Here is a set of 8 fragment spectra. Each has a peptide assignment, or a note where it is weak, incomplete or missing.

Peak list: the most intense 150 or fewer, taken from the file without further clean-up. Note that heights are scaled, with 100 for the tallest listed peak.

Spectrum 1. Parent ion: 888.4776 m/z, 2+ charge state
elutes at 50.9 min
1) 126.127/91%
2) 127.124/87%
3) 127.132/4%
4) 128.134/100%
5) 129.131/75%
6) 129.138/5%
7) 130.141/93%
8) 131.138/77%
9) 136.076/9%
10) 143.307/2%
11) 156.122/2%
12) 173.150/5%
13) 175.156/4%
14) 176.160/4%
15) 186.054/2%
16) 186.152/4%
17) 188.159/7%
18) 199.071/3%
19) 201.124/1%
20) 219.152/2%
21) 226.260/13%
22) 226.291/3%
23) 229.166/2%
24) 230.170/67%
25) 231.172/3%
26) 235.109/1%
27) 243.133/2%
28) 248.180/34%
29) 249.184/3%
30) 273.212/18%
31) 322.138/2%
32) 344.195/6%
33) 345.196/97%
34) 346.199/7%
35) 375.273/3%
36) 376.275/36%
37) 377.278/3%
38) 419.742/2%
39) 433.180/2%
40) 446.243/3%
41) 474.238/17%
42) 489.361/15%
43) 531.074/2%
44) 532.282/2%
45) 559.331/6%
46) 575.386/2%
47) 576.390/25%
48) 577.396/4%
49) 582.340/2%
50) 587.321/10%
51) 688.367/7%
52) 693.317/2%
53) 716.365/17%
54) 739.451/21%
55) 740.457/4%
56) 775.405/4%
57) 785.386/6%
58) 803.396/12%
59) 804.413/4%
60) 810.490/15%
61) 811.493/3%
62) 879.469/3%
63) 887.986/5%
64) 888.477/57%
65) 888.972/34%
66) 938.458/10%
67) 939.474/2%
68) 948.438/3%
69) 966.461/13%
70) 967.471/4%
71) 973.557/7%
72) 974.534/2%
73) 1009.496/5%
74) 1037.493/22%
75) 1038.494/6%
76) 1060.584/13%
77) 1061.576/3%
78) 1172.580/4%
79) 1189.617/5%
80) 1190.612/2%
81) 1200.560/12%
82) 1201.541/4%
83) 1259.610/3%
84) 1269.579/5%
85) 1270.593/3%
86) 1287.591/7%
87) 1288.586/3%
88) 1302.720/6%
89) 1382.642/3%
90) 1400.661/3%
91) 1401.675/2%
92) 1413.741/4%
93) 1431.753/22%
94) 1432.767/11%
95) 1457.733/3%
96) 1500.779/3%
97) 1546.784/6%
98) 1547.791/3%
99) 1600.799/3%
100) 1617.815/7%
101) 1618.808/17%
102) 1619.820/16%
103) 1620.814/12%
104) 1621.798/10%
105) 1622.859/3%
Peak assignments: no ion series assigned
Peptide candidates: unassigned

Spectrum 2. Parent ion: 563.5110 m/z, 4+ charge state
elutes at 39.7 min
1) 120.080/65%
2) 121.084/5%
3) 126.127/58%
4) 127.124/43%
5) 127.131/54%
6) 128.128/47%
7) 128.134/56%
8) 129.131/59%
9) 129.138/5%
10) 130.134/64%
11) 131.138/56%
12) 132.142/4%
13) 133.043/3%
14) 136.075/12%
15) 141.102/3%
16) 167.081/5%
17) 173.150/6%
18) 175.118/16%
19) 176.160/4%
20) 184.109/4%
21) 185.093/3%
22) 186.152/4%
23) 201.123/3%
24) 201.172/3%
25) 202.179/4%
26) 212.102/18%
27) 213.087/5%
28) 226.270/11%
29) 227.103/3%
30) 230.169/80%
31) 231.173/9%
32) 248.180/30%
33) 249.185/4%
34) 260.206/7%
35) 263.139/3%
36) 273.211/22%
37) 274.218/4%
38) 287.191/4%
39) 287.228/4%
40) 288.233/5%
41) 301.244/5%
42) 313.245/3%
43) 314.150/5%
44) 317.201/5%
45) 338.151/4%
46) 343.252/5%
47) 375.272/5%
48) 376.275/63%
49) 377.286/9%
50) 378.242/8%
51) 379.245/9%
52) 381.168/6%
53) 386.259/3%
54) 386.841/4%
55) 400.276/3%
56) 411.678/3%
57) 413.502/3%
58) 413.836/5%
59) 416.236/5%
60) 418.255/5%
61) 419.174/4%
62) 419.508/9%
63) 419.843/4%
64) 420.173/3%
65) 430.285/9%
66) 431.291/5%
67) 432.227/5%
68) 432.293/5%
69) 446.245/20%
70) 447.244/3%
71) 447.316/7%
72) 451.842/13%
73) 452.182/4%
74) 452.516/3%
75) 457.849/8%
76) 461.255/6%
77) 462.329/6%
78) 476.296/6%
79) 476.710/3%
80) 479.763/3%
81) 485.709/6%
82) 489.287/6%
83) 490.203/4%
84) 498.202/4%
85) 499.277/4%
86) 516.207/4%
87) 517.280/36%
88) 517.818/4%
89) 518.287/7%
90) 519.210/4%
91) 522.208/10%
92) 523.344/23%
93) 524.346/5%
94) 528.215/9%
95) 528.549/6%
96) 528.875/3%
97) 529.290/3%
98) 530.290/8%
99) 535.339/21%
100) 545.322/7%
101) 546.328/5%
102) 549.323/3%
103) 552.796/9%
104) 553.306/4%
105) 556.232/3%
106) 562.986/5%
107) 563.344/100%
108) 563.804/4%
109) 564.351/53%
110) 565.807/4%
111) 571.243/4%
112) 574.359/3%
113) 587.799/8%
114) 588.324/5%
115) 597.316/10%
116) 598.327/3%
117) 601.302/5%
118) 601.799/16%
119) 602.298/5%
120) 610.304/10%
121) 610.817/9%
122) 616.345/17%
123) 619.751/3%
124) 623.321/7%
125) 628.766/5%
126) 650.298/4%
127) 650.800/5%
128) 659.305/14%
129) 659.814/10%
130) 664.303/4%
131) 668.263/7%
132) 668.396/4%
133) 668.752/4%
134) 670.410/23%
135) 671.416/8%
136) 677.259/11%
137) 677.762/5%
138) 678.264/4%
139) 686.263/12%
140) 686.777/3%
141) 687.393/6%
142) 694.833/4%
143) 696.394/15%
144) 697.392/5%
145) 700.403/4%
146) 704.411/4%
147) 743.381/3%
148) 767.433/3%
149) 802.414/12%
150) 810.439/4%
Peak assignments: no ion series assigned
Peptide candidates: not identified

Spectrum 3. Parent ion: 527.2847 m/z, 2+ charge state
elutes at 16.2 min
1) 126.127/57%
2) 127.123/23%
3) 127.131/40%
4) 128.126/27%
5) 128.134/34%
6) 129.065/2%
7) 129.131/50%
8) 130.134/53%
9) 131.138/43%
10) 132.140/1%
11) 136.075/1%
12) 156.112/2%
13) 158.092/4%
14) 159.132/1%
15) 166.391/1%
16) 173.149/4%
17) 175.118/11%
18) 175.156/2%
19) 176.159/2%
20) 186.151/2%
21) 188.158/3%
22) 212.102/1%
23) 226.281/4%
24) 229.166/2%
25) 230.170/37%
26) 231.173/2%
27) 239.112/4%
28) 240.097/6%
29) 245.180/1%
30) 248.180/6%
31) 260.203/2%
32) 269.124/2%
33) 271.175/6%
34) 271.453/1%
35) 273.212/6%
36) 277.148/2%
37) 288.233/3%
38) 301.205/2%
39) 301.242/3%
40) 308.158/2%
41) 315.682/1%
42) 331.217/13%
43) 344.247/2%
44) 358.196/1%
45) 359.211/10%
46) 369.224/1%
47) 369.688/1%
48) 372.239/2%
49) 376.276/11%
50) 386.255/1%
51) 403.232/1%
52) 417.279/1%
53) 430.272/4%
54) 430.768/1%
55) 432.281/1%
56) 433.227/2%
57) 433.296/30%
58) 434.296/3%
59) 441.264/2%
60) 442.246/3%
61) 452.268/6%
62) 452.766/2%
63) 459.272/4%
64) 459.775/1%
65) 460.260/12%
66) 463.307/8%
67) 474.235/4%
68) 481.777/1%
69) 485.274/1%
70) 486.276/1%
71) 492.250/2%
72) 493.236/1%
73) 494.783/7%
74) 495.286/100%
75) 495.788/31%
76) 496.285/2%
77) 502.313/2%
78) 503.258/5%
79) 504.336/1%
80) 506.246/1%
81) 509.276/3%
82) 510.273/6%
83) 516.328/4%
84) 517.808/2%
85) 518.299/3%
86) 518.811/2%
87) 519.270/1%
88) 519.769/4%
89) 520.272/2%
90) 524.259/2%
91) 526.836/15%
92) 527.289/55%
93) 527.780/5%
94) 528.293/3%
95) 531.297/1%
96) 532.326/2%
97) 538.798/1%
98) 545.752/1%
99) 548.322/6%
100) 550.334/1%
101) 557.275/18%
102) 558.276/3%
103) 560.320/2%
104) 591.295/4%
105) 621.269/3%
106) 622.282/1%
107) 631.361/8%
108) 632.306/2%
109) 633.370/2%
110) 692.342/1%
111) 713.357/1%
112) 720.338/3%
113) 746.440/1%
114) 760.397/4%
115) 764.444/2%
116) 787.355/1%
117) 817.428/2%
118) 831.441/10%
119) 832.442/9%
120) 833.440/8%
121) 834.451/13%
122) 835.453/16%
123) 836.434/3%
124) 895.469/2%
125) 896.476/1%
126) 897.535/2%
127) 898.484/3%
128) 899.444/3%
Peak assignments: no ion series assigned
Peptide candidates: none found

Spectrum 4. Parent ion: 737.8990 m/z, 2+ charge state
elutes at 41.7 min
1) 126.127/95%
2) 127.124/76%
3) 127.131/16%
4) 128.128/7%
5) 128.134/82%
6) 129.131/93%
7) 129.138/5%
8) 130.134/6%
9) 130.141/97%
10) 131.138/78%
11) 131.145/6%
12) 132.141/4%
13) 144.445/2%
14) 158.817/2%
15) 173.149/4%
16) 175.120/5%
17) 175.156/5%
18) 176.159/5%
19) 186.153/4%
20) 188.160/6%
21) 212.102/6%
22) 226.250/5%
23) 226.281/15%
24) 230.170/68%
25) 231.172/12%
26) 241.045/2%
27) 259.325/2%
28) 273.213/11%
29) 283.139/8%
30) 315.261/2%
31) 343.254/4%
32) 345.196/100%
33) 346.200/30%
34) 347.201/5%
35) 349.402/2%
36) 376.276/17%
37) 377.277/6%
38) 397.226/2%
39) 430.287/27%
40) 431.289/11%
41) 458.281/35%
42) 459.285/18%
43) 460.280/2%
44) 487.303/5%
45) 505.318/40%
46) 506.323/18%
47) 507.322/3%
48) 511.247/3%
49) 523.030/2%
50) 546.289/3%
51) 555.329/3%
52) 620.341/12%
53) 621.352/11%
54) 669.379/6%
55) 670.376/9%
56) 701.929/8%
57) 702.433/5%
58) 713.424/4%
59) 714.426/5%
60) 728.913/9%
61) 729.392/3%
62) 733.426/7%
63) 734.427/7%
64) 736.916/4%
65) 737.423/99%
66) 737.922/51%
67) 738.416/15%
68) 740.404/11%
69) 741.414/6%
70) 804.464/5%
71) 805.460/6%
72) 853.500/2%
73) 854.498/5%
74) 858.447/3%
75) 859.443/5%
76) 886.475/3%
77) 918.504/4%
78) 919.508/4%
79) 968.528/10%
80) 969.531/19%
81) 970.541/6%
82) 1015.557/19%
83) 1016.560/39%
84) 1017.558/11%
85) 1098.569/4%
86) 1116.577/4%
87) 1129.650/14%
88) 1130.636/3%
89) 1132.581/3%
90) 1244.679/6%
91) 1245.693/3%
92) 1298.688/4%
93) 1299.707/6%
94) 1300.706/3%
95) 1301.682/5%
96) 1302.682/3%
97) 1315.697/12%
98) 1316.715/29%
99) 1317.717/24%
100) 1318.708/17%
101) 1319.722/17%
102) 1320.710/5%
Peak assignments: no ion series assigned
Peptide candidates: not identified

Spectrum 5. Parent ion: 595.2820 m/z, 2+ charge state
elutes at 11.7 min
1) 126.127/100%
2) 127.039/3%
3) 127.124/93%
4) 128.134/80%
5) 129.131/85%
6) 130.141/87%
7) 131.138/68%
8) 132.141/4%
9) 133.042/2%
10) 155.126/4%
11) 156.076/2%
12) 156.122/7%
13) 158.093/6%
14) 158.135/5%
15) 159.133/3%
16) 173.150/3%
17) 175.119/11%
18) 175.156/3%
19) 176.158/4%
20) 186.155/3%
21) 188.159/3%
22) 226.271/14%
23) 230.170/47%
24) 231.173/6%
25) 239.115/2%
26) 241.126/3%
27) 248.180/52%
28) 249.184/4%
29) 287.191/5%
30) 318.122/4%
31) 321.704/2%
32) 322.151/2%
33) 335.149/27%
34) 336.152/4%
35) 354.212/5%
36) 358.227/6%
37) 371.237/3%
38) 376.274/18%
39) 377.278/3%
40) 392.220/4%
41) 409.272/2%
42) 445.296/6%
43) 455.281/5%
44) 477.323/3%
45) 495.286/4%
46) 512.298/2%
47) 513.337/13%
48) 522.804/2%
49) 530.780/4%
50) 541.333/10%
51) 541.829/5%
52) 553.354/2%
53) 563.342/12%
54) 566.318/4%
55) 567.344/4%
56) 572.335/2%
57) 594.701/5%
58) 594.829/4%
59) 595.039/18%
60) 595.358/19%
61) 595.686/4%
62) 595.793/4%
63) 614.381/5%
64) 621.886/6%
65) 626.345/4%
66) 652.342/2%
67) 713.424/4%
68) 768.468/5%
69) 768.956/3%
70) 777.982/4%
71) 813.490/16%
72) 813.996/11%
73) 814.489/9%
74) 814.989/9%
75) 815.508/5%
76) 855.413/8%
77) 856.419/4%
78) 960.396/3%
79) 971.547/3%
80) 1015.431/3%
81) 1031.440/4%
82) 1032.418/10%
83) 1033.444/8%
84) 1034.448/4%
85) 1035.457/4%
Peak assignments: y1 +R = 175.119 | y2 +C(+57.02) = 335.149 | b1 +(+229.16)-G = 287.191 | b3 +PA = 455.281 | b4 +G = 512.298 | b5 +N = 626.345 | b7 +ND = 855.413 | y1-NH3 = 158.093 | y2-NH3 = 318.122 | imm(C(cam)) = 133.042 | cleaved tag = 230.170 | reporter ion = 126.127 | reporter ion = 127.124 | reporter ion = 128.134 | reporter ion = 129.131 | reporter ion = 130.141 | reporter ion = 131.138 | reporter ion 13C = 132.141 | cleaved tag 13C = 231.173 | y2 13C = 336.152 | b7 13C = 856.419
Peptide candidates:
- (+229.16)-GPAGNNDC(+57.02)R	probable
Mods: a TMT 6/10/11-plex tag on the N-terminus and carbamidomethylation on C8
Chemical formula: C43[13C]4H77N16[15N]O17S
Mass error: -1.2 ppm
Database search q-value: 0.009
Protein: Serine/arginine-rich splicing factor 1 (SRSF1, Q07955)

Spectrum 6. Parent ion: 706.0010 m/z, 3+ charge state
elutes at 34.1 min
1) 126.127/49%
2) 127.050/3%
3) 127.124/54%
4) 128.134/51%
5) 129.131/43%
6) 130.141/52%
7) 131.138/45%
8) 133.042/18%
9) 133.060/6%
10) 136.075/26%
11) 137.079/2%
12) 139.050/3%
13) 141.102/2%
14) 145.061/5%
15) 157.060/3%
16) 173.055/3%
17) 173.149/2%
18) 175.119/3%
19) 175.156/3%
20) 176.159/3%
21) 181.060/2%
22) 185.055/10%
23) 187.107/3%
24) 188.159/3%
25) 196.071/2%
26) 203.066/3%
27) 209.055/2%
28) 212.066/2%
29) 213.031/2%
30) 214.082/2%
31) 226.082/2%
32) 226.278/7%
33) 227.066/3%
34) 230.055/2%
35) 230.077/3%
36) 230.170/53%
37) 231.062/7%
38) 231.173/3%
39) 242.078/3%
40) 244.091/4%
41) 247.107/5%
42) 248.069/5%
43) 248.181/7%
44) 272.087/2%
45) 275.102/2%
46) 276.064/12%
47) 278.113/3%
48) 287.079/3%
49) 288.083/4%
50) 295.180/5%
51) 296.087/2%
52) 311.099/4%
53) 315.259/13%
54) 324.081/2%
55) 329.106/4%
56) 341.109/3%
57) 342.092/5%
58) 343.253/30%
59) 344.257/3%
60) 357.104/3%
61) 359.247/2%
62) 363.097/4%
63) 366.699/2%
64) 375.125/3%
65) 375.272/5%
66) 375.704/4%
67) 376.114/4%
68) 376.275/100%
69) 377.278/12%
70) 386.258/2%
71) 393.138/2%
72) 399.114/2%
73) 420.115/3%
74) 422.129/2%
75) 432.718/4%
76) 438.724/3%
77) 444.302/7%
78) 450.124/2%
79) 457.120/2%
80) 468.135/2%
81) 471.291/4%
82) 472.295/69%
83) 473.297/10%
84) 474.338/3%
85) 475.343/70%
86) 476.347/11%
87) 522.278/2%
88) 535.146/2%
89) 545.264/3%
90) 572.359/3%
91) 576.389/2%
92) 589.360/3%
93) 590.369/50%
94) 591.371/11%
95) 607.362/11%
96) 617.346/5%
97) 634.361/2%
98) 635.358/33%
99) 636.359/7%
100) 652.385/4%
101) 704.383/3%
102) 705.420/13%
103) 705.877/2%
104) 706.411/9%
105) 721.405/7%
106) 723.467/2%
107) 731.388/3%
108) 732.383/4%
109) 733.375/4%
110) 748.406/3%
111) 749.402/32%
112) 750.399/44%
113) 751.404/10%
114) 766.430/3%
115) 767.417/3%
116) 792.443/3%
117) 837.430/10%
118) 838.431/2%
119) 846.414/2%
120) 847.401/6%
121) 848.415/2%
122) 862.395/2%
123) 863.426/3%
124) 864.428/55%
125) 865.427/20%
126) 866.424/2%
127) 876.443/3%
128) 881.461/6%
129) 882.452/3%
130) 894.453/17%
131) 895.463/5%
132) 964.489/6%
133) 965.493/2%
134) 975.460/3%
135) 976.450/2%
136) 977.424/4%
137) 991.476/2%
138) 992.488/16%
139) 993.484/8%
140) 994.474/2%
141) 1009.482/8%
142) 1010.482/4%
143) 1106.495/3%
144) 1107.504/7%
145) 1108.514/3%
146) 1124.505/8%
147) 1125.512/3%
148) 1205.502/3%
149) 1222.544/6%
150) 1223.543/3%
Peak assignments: no ion series assigned
Peptide candidates: not identified

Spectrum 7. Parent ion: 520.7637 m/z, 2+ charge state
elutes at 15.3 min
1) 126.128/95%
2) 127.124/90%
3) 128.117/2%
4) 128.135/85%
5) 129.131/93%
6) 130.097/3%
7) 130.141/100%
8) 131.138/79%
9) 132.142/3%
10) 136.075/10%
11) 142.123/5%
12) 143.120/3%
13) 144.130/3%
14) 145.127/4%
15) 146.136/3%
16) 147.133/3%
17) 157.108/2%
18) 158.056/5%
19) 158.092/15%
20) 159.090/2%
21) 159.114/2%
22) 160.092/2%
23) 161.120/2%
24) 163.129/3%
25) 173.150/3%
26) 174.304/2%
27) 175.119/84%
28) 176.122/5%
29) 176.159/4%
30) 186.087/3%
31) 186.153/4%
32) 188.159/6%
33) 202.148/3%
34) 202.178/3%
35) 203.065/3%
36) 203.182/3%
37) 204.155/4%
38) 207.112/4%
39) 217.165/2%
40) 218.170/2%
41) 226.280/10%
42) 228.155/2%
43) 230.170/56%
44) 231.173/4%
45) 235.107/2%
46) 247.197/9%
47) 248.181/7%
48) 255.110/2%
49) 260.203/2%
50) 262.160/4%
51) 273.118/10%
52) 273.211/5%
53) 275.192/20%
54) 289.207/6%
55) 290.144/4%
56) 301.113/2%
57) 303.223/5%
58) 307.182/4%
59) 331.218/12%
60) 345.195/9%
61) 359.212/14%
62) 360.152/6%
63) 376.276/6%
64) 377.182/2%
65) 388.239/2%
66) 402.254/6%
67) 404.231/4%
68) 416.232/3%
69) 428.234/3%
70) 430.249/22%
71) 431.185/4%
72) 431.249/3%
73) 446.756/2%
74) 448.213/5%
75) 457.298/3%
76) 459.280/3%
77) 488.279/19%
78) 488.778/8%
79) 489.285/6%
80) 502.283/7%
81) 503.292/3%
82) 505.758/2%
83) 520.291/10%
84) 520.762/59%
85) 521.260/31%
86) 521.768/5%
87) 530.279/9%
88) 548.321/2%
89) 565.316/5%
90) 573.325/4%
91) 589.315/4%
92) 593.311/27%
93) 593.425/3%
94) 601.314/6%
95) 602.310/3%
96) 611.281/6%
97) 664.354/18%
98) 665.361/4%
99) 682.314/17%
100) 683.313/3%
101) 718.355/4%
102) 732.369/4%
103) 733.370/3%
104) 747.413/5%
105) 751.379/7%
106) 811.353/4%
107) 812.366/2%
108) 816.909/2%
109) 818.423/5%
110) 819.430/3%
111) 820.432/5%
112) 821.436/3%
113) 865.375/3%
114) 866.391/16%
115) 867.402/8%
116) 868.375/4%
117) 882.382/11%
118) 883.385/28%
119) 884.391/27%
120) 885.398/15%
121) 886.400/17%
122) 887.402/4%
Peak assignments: y1 +R = 175.119 | y2 +D = 290.144 | y3 +S = 377.182 | y4 +A = 448.213 | y5 +Y = 611.281 | y6 +A = 682.314 | b1 +(+229.16)-E = 359.212 | b2 +A = 430.249 | b3 +Y = 593.311 | b4 +A = 664.354 | b5 +S = 751.379 | y1-H2O = 157.108 | y1-NH3 = 158.092 | y2-NH3 = 273.118 | y3-NH3 = 360.152 | y4-NH3 = 431.185 | a1 = 331.218 | a2 = 402.254 | a3 = 565.316 | precursor++ = 520.762 | imm(Y) = 136.075 | cleaved tag = 230.170 | reporter ion = 126.128 | reporter ion = 127.124 | reporter ion = 128.135 | reporter ion = 129.131 | reporter ion = 130.141 | reporter ion = 131.138 | reporter ion 13C = 132.142 | y1 13C = 176.122 | cleaved tag 13C = 231.173 | b2 13C = 431.249 | precursor++ 13C = 521.260 | b4 13C = 665.361 | y6 13C = 683.313
Peptide candidates:
- (+229.16)-EAYASDR	probable
Mods: a TMT 6/10/11-plex tag on the N-terminus
Chemical formula: C41[13C]4H70N11[15N]O16
Mass error: -0.8 ppm
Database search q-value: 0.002
Protein: Ankyrin repeat domain-containing protein 11 (ANKRD11, Q6UB99)

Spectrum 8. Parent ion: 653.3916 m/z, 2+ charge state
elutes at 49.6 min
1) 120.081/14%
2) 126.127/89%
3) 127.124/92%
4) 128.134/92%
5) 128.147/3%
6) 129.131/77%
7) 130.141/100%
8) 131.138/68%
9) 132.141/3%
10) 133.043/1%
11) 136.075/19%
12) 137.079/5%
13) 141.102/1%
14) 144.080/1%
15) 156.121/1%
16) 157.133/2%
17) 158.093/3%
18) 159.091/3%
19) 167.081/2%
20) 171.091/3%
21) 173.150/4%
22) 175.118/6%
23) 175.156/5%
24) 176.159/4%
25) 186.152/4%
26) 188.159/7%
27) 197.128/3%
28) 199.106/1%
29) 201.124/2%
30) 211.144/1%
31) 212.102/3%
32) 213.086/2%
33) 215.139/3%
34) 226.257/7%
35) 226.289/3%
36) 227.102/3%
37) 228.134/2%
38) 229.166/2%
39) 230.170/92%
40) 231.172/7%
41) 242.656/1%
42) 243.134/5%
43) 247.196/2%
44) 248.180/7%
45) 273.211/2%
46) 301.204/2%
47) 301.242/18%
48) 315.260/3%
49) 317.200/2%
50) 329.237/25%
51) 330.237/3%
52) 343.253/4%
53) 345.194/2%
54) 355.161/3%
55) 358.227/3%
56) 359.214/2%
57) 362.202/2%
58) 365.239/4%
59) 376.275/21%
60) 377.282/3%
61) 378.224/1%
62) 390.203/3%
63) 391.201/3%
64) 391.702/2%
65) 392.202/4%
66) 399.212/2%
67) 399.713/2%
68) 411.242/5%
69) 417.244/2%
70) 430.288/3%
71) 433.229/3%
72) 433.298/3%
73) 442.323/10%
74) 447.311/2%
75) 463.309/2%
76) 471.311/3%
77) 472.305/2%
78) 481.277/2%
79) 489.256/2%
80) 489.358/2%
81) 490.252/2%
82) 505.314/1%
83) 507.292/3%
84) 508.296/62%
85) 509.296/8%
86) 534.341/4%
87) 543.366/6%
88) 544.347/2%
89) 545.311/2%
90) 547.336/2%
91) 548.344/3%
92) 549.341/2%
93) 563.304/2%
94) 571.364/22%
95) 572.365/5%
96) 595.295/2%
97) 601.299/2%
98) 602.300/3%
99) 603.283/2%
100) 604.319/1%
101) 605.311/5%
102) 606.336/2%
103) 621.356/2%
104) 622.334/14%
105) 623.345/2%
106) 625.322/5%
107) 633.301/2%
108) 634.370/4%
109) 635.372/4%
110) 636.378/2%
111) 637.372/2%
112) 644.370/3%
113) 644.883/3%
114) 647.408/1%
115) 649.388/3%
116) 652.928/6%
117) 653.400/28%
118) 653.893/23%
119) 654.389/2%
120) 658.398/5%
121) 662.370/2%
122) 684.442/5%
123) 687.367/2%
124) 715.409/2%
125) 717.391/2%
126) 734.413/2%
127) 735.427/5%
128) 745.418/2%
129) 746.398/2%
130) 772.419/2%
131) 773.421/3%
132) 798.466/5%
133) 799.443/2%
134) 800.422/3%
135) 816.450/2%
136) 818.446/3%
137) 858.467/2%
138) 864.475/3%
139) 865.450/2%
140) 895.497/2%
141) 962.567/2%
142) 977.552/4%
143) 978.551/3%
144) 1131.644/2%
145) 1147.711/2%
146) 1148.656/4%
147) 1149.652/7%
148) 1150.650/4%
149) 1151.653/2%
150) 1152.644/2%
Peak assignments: no ion series assigned
Peptide candidates: none found

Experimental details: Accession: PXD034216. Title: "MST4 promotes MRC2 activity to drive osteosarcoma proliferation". Origin (species): Homo sapiens. Sample details: strain: SaOS-2; material: osteosarcoma cells; tmt mix: MST4 overexpression and empty vector control, three replicates each. Digested with trypsin. Instrument: Orbitrap Fusion, HCD.